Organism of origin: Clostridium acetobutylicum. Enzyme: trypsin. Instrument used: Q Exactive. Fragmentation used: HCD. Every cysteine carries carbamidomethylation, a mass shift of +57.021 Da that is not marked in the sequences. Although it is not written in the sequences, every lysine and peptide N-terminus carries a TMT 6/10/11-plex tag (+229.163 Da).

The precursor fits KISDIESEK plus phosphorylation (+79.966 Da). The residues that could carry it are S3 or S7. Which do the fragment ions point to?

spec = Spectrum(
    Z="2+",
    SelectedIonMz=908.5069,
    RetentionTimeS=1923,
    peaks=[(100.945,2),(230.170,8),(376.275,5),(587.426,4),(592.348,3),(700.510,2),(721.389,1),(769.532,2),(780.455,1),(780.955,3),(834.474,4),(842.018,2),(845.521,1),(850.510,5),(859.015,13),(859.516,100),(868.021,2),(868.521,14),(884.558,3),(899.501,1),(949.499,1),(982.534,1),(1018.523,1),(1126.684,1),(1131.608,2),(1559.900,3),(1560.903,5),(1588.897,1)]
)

Site assignment: S3 (KIS[Phospho]DIESEK). Ion(s) y3+ at 592.348, y5+ at 834.474 and y6+ at 949.499: match for S3, no match for S7.

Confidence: 99%
Assigned peaks:
- whole tag, 230.170
- y1+, 376.275
- b1+, 587.426
- y3+, 592.348
- b2+, 700.510
- y4+, 721.389
- b3-H3PO4+, 769.532
- y5+, 834.474
- precursor-H3PO4++, 859.516
- b4-H3PO4+, 884.558
- precursor-H2O++, 899.501
- y6+, 949.499
- b4+, 982.534
- y7-H3PO4+, 1018.523
- b6-H3PO4+, 1126.684
- y8-H3PO4+, 1131.608